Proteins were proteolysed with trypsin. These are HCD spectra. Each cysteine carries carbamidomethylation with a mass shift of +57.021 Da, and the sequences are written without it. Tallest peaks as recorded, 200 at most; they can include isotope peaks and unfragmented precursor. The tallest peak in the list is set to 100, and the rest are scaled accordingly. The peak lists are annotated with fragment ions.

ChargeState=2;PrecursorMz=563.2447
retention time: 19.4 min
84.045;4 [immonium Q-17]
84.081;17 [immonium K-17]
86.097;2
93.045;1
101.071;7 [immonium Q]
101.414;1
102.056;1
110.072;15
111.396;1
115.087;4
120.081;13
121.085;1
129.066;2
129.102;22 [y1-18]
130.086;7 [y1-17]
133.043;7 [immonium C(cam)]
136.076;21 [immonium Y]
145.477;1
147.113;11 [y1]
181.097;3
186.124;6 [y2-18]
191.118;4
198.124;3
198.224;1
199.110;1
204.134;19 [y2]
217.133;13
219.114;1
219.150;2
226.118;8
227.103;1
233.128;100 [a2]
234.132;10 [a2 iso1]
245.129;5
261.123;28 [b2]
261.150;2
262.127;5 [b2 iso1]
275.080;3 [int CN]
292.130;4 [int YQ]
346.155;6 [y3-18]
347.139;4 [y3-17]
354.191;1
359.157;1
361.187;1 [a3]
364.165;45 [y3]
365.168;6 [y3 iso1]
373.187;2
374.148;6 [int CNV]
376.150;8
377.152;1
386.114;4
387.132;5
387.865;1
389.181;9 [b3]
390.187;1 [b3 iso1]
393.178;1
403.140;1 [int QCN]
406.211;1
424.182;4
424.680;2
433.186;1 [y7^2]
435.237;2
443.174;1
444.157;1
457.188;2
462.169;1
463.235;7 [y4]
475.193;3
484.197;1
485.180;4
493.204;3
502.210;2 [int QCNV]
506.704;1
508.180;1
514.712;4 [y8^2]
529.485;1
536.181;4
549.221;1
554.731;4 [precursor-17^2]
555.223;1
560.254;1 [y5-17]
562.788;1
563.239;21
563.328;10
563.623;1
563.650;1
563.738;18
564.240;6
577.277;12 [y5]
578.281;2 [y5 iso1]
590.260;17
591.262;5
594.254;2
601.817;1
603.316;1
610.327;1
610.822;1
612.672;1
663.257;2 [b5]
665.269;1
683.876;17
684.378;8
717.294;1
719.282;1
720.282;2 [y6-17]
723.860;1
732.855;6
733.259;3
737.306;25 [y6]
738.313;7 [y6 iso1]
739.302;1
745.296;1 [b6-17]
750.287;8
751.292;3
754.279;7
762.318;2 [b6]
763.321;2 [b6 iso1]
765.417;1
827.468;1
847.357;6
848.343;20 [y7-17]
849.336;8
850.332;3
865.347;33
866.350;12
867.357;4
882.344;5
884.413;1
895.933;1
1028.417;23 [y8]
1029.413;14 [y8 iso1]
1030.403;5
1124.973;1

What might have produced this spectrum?
- PYQCNVCGK (confidence 99%)

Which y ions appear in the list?
y1, y2, y3, y4, y5, y6, y7 and y8.

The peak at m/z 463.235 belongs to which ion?
m/z 463.235 is identified as y4, representing the last 4 residues (VCGK), charge 1+.